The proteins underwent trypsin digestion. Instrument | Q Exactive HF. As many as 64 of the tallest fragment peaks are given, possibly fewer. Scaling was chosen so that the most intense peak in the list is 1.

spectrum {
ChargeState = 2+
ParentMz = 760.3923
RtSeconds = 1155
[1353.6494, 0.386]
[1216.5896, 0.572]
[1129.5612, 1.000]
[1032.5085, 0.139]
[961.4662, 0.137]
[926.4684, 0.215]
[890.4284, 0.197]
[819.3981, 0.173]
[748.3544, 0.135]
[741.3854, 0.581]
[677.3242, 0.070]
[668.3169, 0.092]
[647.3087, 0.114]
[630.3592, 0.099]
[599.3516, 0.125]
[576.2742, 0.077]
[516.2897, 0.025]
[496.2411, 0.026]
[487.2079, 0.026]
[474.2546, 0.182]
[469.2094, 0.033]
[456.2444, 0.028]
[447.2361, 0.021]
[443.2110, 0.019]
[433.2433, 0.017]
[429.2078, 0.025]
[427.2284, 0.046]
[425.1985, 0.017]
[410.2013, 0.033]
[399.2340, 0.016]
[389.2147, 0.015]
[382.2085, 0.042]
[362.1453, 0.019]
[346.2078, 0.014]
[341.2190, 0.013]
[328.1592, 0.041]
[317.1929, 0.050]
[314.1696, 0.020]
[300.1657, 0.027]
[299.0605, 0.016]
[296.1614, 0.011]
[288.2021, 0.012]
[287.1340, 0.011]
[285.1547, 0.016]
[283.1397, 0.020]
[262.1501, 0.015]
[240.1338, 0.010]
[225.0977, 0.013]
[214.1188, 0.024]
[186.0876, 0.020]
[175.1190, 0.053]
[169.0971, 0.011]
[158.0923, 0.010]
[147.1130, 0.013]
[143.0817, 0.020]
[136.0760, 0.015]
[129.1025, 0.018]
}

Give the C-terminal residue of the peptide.
K (lysine).

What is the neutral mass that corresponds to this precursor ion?
1518.770 Da. Working: subtract the proton mass 1.00728 from the m/z, then multiply by 2.

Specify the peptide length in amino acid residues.
A total of 17 residues.

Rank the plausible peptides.
KNYEAAAAAAAAAAAGK (0.99)

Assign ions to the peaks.
y1-H2O: 129.1025
imm Y: 136.0760
y1: 147.1130
y4: 346.2078
b8(2+): 410.2013
y8: 630.3592
b6: 677.3242
b7: 748.3544
b8: 819.3981
b9: 890.4284
b10: 961.4662
b11: 1032.5085

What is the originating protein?
Uncharacterized protein (PPAR00522_LOCUS18954, A0A7S0YTP3, Polytomella parva), residues 275 to 291; the same sequence is also encoded elsewhere (other genes: 1).

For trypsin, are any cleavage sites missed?
After K1; 1 in total.

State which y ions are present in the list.
y1, y4 and y8.

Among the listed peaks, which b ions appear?
b6, b7, b8, b9, b10 and b11.